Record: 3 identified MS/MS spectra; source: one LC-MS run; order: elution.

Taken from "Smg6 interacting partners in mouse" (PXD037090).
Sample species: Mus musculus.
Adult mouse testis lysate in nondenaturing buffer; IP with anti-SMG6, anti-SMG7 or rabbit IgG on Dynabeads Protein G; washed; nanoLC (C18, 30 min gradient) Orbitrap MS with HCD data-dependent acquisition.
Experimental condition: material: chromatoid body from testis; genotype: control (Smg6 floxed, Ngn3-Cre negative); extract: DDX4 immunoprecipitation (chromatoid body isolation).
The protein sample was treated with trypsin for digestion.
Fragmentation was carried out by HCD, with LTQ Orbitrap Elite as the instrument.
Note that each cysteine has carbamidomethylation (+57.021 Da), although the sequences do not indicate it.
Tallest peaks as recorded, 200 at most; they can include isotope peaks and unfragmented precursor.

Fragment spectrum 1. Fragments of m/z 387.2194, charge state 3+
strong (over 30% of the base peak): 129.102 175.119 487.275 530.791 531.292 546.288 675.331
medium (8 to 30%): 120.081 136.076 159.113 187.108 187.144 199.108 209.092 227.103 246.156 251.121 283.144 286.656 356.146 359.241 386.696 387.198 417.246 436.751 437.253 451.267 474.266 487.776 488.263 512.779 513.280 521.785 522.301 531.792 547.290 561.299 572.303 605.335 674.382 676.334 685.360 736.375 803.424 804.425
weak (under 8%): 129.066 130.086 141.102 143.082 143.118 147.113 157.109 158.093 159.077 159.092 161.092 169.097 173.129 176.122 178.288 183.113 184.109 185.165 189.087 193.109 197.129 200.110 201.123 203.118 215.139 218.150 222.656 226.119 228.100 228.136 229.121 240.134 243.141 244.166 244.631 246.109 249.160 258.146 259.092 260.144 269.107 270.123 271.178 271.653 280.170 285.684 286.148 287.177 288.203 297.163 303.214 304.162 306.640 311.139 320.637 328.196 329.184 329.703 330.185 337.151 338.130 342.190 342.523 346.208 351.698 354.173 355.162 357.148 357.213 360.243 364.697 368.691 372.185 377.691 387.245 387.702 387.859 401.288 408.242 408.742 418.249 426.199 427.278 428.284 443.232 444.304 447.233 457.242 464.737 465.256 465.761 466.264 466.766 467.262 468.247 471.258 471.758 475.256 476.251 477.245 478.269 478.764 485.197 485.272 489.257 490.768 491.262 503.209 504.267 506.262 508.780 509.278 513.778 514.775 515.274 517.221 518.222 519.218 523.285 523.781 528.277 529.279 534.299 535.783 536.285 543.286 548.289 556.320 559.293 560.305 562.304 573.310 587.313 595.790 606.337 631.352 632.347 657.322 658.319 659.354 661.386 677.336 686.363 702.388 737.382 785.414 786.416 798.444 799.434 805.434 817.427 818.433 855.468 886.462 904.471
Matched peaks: 175.119 = y1 +R; 444.304 = y3 +LR; 222.656 = y3++; 287.177 = y4++ +E; 702.388 = y5 +E; 351.698 = y5++; 408.242 = y6++ +L; 436.751 = y7++ +G; 487.275 = y8++ +T; 530.791 = y9++ +S; 187.108 = b2 +VS; 157.109 = y1-H2O; 158.093 = y1-NH3; 427.278 = y3-NH3; 556.320 = y4-NH3; 685.360 = y5-NH3; 798.444 = y6-NH3; 855.468 = y7-NH3; 478.269 = y8-H2O++; 478.764 = y8-NH3++; 521.785 = y9-H2O++; 169.097 = b2-H2O; 159.113 = a2; 228.100 = internal STG-H2O; 246.109 = internal STG; 528.277 = internal EELR; 176.122 = y1 isotope; 408.742 = y6++ isotope; 437.253 = y7++ isotope; 487.776 = y8++ isotope; 529.279 = internal EELR isotope; 531.292 = y9++ isotope; 531.792 = y9++ 2nd isotope; 686.363 = y5-NH3 isotope
What it could be:
1) VSTGLEELRR	99%

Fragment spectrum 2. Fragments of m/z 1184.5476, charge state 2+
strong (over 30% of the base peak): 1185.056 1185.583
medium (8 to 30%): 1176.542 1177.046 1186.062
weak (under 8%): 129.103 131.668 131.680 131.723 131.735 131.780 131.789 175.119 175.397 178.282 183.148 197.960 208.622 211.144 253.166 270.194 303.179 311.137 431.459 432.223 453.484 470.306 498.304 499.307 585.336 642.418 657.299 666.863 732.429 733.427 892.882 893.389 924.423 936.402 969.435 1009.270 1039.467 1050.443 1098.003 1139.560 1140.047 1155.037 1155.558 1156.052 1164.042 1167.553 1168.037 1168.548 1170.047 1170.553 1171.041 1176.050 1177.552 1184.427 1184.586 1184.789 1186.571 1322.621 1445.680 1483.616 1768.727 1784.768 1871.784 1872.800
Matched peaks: 175.119 = y1 +R; 303.179 = y2 +Q; 432.223 = y3 +E; 924.423 = y7; 270.194 = b2 +LR; 498.304 = b4 +VE; 585.336 = b5 +S; 657.299 = y5-NH3; 253.166 = b2-NH3; 1176.050 = precursor-NH3++; 499.307 = b4 isotope
What it could be:
1) LRVESPGFCHFNSYNQEQR	90%

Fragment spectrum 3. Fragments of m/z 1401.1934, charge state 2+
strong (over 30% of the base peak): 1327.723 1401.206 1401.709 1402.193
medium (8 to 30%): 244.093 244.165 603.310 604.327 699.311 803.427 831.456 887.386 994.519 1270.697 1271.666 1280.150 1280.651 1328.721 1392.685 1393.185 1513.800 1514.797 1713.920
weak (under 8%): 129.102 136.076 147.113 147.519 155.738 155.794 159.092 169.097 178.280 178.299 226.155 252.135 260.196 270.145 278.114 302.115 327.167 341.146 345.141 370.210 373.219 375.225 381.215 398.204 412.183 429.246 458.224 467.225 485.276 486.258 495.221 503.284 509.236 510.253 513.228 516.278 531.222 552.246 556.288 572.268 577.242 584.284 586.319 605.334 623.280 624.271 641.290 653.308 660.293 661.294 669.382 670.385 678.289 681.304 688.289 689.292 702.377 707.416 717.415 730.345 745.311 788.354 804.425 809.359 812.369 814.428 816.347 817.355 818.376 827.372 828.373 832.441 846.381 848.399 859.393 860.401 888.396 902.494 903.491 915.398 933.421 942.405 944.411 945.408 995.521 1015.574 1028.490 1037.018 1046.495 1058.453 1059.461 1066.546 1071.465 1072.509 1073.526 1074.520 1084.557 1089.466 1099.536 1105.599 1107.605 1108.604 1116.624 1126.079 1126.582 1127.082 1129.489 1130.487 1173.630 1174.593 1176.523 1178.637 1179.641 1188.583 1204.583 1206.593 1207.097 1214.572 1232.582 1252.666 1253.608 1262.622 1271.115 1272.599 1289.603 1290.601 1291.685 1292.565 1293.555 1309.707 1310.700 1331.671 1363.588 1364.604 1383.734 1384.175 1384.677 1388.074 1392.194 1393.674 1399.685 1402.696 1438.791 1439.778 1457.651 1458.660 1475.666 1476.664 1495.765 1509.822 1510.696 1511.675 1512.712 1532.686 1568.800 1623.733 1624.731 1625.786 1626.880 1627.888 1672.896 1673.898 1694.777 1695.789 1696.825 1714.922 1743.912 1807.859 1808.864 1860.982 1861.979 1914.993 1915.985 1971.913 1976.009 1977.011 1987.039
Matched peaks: 147.113 = y1 +K; 260.196 = y2 +L; 375.225 = y3 +D; 503.284 = y4 +Q; 604.327 = y5 +T; 717.415 = y6 +L; 831.456 = y7 +N; 994.519 = y8 +Y; 1107.605 = y9 +L; 1178.637 = y10 +A; 1438.791 = y12 +FL; 1509.822 = y13 +A; 1672.896 = y14 +Y; 1743.912 = y15 +A; 1914.993 = y17 +GN; 1126.079 = y21++; 1262.622 = y23++ +LC; 278.114 = b3 +GYG; 688.289 = b6 +LCH; 745.311 = b7 +G; 816.347 = b8 +A; 887.386 = b9 +A; 944.411 = b10 +G; 1058.453 = b11 +N; 1129.489 = b12 +A; 1292.565 = b13 +Y; 1363.588 = b14 +A; 1623.733 = b16 +FL; 812.369 = b16++; 1694.777 = b17 +A; 1807.859 = b18 +L; 1099.536 = b21++ +YNL; 129.102 = y1-H2O; 485.276 = y4-H2O; 486.258 = y4-NH3; 586.319 = y5-H2O; 814.428 = y7-NH3; 660.293 = a6; 788.354 = a8; 859.393 = a9; 1392.194 = precursor-H2O++; 1392.685 = precursor-NH3++; 345.141 = internal TQD; 458.224 = internal LTQD; 136.076 = imm(Y); 605.334 = y5 isotope; 661.294 = a6 isotope; 689.292 = b6 isotope; 817.355 = b8 isotope; 888.396 = b9 isotope; 945.408 = b10 isotope; 995.521 = y8 isotope; 1059.461 = b11 isotope; 1108.604 = y9 isotope; 1126.582 = y21++ isotope; 1127.082 = y21++ 2nd isotope; 1130.487 = b12 isotope; 1179.641 = y10 isotope; 1393.185 = precursor-NH3++ isotope; 1624.731 = b16 isotope; 1673.898 = y14 isotope; 1695.789 = b17 isotope; 1808.864 = b18 isotope; 1915.985 = y17 isotope
What it could be:
1) GYGLCHGAAGNAYAFLALYNLTQDLK	99%